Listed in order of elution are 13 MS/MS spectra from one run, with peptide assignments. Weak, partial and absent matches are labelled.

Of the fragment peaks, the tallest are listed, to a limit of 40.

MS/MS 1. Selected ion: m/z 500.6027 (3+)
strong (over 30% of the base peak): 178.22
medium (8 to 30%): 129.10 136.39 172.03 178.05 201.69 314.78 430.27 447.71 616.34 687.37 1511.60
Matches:
1. KQGK(gg)QEAADAALR | moderate
2. K(gg)QGKQEAADAALR | very low
Positional isomers that this scan does not fully resolve.
Precursor neutral mass: 1498.786 Da
Assignments, assuming the first:
m/z 430.27: y4
m/z 616.34: y6
m/z 687.37: y7

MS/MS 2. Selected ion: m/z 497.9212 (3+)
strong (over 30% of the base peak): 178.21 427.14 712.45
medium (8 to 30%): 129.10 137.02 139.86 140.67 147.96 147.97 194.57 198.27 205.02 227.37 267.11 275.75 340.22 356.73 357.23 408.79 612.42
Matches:
1. EHC(cam)PAGQPVK(gg)VR | high
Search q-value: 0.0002
Precursor neutral mass: 1490.742 Da
Assignments:
m/z 267.11: b2
m/z 356.73: y5^2+
m/z 427.14: b3
m/z 712.45: y5

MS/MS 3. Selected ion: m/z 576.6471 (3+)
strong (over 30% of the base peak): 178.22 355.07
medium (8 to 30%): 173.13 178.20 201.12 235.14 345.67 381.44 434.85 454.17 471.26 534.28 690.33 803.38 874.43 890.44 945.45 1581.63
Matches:
1. TVIIGGK(gg)AAPGYHMAK | high
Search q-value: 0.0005
Precursor neutral mass: 1726.919 Da
Assignments:
m/z 173.13: a2
m/z 201.12: b2
m/z 803.38: y7
m/z 874.43: y8
m/z 945.45: y9

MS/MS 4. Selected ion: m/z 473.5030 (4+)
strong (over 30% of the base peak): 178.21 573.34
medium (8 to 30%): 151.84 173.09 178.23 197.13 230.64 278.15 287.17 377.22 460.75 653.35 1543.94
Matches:
1. KAHSVYNFEK(gg)PVVMK | very low
2. K(gg)AHSVYNFEKPVVMK | very low
Positional isomers that this scan does not fully resolve.
Precursor neutral mass: 1889.983 Da
Assignments, assuming the first:
m/z 278.15: y2
m/z 287.17: y5^2+
m/z 377.22: y3
m/z 573.34: y5

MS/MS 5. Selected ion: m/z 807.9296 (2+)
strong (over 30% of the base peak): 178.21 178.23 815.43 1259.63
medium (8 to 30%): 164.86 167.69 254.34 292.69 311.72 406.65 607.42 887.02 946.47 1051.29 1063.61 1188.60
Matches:
1. K(gg)IAELMPGASGAEVK | high
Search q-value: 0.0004
Precursor neutral mass: 1613.845 Da
Assignments:
m/z 815.43: y9
m/z 946.47: y10
m/z 1188.60: y12
m/z 1259.63: y13

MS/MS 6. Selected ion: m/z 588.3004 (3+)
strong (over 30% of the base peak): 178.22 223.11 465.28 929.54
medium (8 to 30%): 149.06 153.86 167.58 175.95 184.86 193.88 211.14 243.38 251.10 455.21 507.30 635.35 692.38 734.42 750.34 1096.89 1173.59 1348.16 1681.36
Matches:
1. SYEPLEDPGVK(gg)SVTK | low
2. SYEPLEDPGVKSVTK(gg) | very low
Positional isomers that this scan does not fully resolve.
Precursor neutral mass: 1761.879 Da
Assignments, assuming the first:
m/z 211.14: int PL
m/z 223.11: a2
m/z 251.10: b2
m/z 455.21: int PLED
m/z 465.28: y8^2+
m/z 635.35: y11-NH3^2+
m/z 692.38: y12^2+
m/z 929.54: y8
m/z 1173.59: y10

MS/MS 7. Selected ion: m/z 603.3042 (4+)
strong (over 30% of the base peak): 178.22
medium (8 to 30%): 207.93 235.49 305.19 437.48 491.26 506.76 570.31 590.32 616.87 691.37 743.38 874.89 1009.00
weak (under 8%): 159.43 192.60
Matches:
1. VK(gg)LFTAHNNMTNYATVWASK | high
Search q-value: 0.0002
Precursor neutral mass: 2409.188 Da
Assignments:
m/z 305.19: y3
m/z 491.26: y4
m/z 570.31: b9^2+
m/z 691.37: y6
m/z 743.38: b12^2+

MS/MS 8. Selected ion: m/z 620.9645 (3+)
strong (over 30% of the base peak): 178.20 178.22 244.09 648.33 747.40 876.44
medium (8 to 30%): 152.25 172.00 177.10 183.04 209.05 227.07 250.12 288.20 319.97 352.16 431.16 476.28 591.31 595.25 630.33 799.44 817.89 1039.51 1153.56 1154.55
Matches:
1. DQFGFINYEVGDSK(gg)K | high
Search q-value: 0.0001
Precursor neutral mass: 1859.872 Da
Assignments:
m/z 227.07: b2-NH3
m/z 244.09: b2
m/z 352.16: int FGF
m/z 431.16: b4-NH3
m/z 476.28: y3
m/z 591.31: y4
m/z 595.25: b5
m/z 630.33: y5-H2O
m/z 648.33: y5
m/z 747.40: y6
m/z 876.44: y7
m/z 1039.51: y8
m/z 1153.56: y9

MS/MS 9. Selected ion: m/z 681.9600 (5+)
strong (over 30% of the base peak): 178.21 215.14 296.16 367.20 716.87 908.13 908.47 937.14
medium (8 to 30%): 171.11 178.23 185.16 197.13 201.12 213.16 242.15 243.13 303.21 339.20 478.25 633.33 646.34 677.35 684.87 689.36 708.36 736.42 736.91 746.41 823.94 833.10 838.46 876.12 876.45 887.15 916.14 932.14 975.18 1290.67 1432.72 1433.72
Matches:
1. EIAAVISPELEHLDK(gg)TLPTM(ox)NNLISQDKR | high
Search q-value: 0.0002
Precursor neutral mass: 3404.764 Da
Assignments:
m/z 171.11: int AV
m/z 185.16: int VI-CO
m/z 201.12: int IS
m/z 213.16: int VI
m/z 215.14: a2
m/z 242.15: int AAV
m/z 243.13: b2
m/z 296.16: b3-H2O
m/z 303.21: y2
m/z 367.20: b4-H2O
m/z 478.25: y12^3+
m/z 633.33: y5
m/z 684.87: y12-CH4SO^2+
m/z 708.36: y12-NH3^2+
m/z 716.87: y12^2+
m/z 746.41: y6
m/z 823.94: y14^2+
m/z 908.13: y22^3+
m/z 908.47: y22^3+ isotope
m/z 937.14: y23^3+
m/z 1432.72: y12
m/z 1433.72: y12 isotope

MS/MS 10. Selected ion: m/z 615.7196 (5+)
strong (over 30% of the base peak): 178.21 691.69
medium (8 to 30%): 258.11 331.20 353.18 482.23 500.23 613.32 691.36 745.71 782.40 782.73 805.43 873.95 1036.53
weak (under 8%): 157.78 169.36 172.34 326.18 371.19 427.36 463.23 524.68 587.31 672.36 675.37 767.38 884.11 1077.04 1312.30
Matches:
1. ELQELVQYPVEHPDK(gg)FLKFGMTPSK | low
2. ELQELVQYPVEHPDKFLK(gg)FGMTPSK | very low
Positional isomers that this scan does not fully resolve.
Precursor neutral mass: 3073.562 Da
Assignments, assuming the first:
m/z 331.20: y3
m/z 353.18: b3-H2O
m/z 371.19: b3
m/z 463.23: int PVEH
m/z 482.23: b4-H2O
m/z 500.23: b4
m/z 613.32: b5
m/z 691.36: y17^3+
m/z 691.69: y17^3+ isotope
m/z 745.71: y18^3+
m/z 767.38: y7
m/z 805.43: y13^2+
m/z 873.95: y14^2+
m/z 1036.53: y17^2+

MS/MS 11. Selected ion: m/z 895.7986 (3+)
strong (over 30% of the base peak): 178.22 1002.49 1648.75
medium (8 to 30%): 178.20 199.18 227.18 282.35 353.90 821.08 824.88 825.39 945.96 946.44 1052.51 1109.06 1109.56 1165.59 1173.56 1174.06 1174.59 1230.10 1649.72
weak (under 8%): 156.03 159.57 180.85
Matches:
1. ILLENVLK(gg)PLHFTYNSC(cam)PEGAR | high
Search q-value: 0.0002
Precursor neutral mass: 2684.374 Da
Assignments:
m/z 199.18: a2
m/z 227.18: b2
m/z 824.88: y14^2+
m/z 945.96: y15^2+
m/z 1002.49: y16^2+
m/z 1109.06: y18^2+
m/z 1109.56: y18^2+ isotope
m/z 1173.56: y19^2+
m/z 1174.06: y19^2+ isotope
m/z 1230.10: y20^2+
m/z 1648.75: y14

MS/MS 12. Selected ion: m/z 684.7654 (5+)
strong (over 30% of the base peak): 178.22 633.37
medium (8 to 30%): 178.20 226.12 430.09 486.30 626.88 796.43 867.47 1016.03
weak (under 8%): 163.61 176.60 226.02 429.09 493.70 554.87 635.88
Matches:
1. DIVHKPGPIVLTVAK(gg)C(cam)WDPSPQAYFTLPR | low
2. DIVHK(gg)PGPIVLTVAKC(cam)WDPSPQAYFTLPR | very low
Positional isomers that this scan does not fully resolve.
Precursor neutral mass: 3418.791 Da
Assignments, assuming the first:
m/z 486.30: y4
m/z 626.88: b12-H2O^2+
m/z 633.37: y5
m/z 635.88: b12^2+
m/z 796.43: y6
m/z 867.47: y7

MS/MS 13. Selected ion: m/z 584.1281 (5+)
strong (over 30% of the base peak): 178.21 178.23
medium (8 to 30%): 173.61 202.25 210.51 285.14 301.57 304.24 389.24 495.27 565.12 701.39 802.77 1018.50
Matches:
1. HFPIPLINRLEK(gg)HYLDINTVLEK | low
Precursor neutral mass: 2915.604 Da
Assignments:
m/z 285.14: b2
m/z 389.24: y3
m/z 495.27: b4

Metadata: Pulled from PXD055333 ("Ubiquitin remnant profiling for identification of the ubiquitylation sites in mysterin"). The sample derives from Homo sapiens. The sample: strain: HEK293T; material: cells; genotype: mysterin RING finger and RZ finger mutant (H4014N/H4509A) overexpression; extract: K-ε-GG ubiquitin remnant peptide enrichment. Enzymatic digestion was performed using trypsin. The mass spectrometer used was Orbitrap Fusion Lumos, with HCD as the fragmentation method.